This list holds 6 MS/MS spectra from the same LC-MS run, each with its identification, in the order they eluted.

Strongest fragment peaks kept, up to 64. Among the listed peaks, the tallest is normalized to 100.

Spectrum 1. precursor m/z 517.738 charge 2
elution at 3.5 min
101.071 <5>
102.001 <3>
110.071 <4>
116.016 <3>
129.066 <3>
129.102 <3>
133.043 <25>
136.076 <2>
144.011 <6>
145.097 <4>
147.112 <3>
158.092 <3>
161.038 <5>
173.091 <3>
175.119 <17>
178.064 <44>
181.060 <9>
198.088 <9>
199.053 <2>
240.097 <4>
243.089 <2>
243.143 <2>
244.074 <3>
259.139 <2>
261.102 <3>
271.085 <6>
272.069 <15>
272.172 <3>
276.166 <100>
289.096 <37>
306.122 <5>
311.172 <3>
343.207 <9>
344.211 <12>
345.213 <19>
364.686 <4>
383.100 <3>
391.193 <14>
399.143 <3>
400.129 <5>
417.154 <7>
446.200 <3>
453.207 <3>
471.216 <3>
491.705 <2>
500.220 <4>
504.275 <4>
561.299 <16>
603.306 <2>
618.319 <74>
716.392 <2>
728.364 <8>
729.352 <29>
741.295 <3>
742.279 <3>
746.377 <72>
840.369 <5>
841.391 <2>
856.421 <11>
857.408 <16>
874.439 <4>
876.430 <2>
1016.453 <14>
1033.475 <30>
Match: C[Carbamidomethyl]QQGGIDTR [0.99]
Bonds covered: 8 of 8
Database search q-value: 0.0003
Order not shown by the fragments: none
Peak annotations: {"immonium Q": 101.07, "a1": 133.04, "y1-NH3": 158.09, "y1": 175.12, "y2-NH3": 259.14, "a2": 261.10, "b2-H2O": 271.09, "b2-NH3": 272.07, "y2": 276.17, "b2": 289.10, "y7-H2O++": 364.69, "y3": 391.19, "b3-H2O": 399.14, "b3-NH3": 400.13, "b3": 417.15, "y4": 504.28, "y5": 561.30, "y6": 618.32, "y7-H2O": 728.36, "y7-NH3": 729.35, "b7-H2O": 741.30, "b7-NH3": 742.28, "y7": 746.38, "y8-H2O": 856.42, "y8-NH3": 857.41, "y8": 874.44}

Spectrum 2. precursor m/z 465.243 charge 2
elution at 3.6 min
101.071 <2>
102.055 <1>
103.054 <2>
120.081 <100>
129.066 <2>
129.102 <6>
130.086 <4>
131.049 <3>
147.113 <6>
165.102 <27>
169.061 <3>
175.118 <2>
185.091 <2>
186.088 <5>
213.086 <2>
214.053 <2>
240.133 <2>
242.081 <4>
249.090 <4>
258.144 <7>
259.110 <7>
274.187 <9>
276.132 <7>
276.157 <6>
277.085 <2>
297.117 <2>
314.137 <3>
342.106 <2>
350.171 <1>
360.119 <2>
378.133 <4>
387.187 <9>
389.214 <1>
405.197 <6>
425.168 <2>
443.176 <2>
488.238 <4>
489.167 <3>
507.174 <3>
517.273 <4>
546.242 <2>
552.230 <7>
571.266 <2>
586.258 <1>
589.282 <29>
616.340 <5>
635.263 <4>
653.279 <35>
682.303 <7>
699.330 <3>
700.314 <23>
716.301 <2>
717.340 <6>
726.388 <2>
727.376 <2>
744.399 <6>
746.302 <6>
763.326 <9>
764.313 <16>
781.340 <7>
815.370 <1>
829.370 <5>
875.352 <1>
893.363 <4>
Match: GQQVQDVR [0.90]
Bonds covered: 6 of 7
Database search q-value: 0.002
Order not shown by the fragments: G1-Q2
Peak annotations: {"immonium Q": 101.07, "b2-NH3": 169.06, "y1": 175.12, "b2": 186.09, "y2": 274.19, "b3-NH3": 297.12, "y3": 389.21, "y4": 517.27, "y5": 616.34, "y6-H2O": 726.39, "y6-NH3": 727.38, "y6": 744.40}

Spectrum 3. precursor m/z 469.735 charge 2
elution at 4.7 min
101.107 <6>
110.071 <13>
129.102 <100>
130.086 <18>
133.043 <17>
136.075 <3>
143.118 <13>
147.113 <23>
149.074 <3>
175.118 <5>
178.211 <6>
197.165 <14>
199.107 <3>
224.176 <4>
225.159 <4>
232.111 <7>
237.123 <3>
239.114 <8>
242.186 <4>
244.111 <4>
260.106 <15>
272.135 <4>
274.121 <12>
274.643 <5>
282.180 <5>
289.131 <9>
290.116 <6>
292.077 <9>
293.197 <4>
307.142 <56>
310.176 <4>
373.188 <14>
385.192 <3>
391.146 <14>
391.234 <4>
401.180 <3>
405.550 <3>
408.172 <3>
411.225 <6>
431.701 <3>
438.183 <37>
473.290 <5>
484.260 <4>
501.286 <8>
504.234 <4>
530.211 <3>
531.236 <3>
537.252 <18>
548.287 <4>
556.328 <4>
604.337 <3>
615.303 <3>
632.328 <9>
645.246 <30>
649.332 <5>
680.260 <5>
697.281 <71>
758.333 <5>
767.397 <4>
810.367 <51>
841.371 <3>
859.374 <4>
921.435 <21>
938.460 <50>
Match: KLC[Carbamidomethyl]VMC[Carbamidomethyl]K [0.99]
Bonds covered: 6 of 6
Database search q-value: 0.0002
Order not shown by the fragments: none
Peak annotations: {"a1": 101.11, "y1-H2O": 129.10, "y1-NH3": 130.09, "immonium C(cam)": 133.04, "y1": 147.11, "b2-H2O": 224.18, "b2-NH3": 225.16, "internal C[Carbamidomethyl]V-CO": 232.11, "b2": 242.19, "internal C[Carbamidomethyl]V": 260.11, "internal LC[Carbamidomethyl]": 274.12, "y2-H2O": 289.13, "y2-NH3": 290.12, "internal MC[Carbamidomethyl]": 292.08, "y2": 307.14, "internal LC[Carbamidomethyl]V": 373.19, "b3-NH3": 385.19, "internal C[Carbamidomethyl]VM": 391.15, "y3": 438.18, "a4": 473.29, "b4-NH3": 484.26, "b4": 501.29, "internal LC[Carbamidomethyl]VM": 504.23, "y4": 537.25, "b5-NH3": 615.30, "b5": 632.33, "y5-NH3": 680.26, "y5": 697.28, "y6": 810.37, "precursor": 938.46}

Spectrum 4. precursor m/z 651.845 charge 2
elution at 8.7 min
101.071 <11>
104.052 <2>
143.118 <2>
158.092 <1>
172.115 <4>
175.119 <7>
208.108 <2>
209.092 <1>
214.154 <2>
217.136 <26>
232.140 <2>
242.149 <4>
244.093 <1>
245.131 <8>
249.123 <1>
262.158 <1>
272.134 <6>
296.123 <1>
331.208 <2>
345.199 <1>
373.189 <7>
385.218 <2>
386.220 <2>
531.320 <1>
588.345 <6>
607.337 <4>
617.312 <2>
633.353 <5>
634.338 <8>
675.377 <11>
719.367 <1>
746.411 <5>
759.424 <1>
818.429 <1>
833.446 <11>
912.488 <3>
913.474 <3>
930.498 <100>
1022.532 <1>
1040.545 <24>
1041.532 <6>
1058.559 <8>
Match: MIQPSASGSLVGR [0.99]
Bonds covered: 10 of 12
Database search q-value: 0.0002
Order not shown by the fragments: M1-I2, S9-L10
Peak annotations: {"immonium Q": 101.07, "immonium M": 104.05, "y1-NH3": 158.09, "y1": 175.12, "internal IQ-CO": 214.15, "a2": 217.14, "y2": 232.14, "internal IQ": 242.15, "b2": 245.13, "y3": 331.21, "b3": 373.19, "y5": 531.32, "y6": 588.35, "y7": 675.38, "y8": 746.41, "y9": 833.45, "y10-H2O": 912.49, "y10-NH3": 913.47, "y10": 930.50, "y11-H2O": 1040.55, "y11-NH3": 1041.53, "y11": 1058.56}

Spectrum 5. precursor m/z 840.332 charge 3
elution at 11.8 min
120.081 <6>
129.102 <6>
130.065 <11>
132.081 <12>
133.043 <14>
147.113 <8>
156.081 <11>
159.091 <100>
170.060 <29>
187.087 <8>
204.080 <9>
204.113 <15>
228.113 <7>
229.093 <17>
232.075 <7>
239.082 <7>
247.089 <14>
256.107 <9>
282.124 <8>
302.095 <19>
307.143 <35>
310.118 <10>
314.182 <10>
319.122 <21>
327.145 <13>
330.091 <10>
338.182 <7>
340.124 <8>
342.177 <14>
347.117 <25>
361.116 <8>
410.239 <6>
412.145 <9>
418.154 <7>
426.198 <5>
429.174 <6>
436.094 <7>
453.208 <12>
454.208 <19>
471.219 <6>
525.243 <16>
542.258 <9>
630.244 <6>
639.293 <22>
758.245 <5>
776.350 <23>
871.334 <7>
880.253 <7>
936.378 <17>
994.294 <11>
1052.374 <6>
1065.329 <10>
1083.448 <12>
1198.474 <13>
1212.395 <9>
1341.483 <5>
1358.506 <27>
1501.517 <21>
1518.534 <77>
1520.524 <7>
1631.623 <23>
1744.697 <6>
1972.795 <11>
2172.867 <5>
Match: WC[Carbamidomethyl]AEGGNLIC[Carbamidomethyl]C[Carbamidomethyl]DFC[Carbamidomethyl]HNAFC[Carbamidomethyl]K [0.99]
Bonds covered: 16 of 19
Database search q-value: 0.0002
Order not shown by the fragments: W1-C2, G5-N7
Peak annotations: {"immonium F": 120.08, "y1-H2O": 129.10, "immonium C(cam)": 133.04, "y1": 147.11, "immonium W": 159.09, "internal C[Carbamidomethyl]A-CO": 204.08, "internal GGN": 229.09, "internal C[Carbamidomethyl]A": 232.08, "y2": 307.14, "a2": 319.12, "internal GGNL": 342.18, "b2": 347.12, "internal C[Carbamidomethyl]AE": 361.12, "b3": 418.15, "internal C[Carbamidomethyl]C[Carbamidomethyl]D": 436.09, "y3": 454.21, "y4": 525.24, "y5": 639.29, "y6": 776.35, "b8-NH3": 871.33, "y7": 936.38, "y8": 1083.45, "y9": 1198.47, "y10-NH3": 1341.48, "y10": 1358.51, "y11-NH3": 1501.52, "y11": 1518.53, "y12": 1631.62, "y13": 1744.70, "y16": 1972.80, "y18": 2172.87}

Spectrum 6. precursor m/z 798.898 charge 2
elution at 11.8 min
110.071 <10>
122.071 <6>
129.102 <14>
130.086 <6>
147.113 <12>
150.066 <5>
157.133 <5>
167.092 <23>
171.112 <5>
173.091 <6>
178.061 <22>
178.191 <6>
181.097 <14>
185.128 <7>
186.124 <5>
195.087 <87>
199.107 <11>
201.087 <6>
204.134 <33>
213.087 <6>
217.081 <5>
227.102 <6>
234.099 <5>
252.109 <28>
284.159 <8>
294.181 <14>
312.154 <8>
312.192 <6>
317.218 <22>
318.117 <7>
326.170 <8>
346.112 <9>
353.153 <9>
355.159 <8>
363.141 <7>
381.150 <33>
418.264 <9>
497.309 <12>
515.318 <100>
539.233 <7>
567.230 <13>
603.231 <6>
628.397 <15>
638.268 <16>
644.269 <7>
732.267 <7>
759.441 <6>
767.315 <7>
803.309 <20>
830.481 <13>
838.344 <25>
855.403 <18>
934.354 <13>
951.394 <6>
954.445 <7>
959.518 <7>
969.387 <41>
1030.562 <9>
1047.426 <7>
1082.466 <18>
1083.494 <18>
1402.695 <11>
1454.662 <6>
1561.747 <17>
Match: GHGEWAEAMLPTLGK [0.99]
Bonds covered: 13 of 14
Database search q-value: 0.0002
Order not shown by the fragments: G1-H2
Peak annotations: {"immonium H": 110.07, "y1-H2O": 129.10, "y1-NH3": 130.09, "y1": 147.11, "a2": 167.09, "internal LG": 171.11, "internal AE-CO": 173.09, "internal PT-H2O": 181.10, "y2-H2O": 186.12, "b2": 195.09, "internal PT": 199.11, "internal AE": 201.09, "y2": 204.13, "b3-H2O": 234.10, "b3": 252.11, "internal LPT-H2O": 294.18, "internal LPT": 312.19, "y3": 317.22, "a4": 353.15, "b4-H2O": 363.14, "b4": 381.15, "y4": 418.26, "y5-H2O": 497.31, "y5": 515.32, "a5": 539.23, "b5": 567.23, "y6": 628.40, "b6": 638.27, "y7": 759.44, "b7": 767.32, "y8": 830.48, "b8": 838.34, "y9": 959.52, "b9": 969.39, "y10": 1030.56, "b10": 1082.47, "y13": 1402.70}

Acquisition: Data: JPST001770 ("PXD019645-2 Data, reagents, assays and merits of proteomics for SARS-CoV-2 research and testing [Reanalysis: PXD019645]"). Digested with trypsin. MS/MS acquired on Orbitrap Fusion Lumos.